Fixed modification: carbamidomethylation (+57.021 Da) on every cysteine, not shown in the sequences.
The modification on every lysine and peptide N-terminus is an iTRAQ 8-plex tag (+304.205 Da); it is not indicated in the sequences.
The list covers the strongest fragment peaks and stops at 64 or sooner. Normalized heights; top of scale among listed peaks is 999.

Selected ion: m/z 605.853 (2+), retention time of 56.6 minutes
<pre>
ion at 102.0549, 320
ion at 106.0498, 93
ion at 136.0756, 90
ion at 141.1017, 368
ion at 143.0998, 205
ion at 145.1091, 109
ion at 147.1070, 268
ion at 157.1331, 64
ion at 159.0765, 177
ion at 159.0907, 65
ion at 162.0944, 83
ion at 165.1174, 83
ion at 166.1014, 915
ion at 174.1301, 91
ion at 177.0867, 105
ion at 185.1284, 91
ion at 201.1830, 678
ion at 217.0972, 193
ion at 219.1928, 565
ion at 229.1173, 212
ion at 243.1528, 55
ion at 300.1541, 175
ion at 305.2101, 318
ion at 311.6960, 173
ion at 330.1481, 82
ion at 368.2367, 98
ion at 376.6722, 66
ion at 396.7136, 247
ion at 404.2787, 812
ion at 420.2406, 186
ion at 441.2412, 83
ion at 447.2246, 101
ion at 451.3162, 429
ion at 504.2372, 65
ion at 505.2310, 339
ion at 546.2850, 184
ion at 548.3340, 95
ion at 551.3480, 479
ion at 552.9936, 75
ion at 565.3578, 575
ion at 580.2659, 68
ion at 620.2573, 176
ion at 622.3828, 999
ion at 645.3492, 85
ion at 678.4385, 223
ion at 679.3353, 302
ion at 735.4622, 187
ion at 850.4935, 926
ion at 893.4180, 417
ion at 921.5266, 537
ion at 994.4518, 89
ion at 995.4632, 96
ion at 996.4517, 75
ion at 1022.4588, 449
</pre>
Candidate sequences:
- VFAIDALAS - confident
Share of listed intensity explained: 35%
Protein match: Aminopeptidase (G8FZR0)
Measured neutral mass: 1209.691 Da
Specificity: one end was not made by the enzyme
Residues whose order the peaks leave open: none
Explained peaks: b3 622.3828; b5 850.4935; b1 404.2787; b6 921.5266; b2 551.3480; whole tag 305.2101; b4 735.4622; y2-H2O 159.0765; int(AID) 300.1541; y2 177.0867; int(FAID) 447.2246; y1 106.0498

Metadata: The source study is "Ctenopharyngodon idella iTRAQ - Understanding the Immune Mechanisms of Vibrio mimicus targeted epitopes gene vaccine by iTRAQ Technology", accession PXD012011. Species: Ctenopharyngodon idella. The enzyme used for digestion was trypsin. The mass spectrometer used for acquisition was Q Exactive.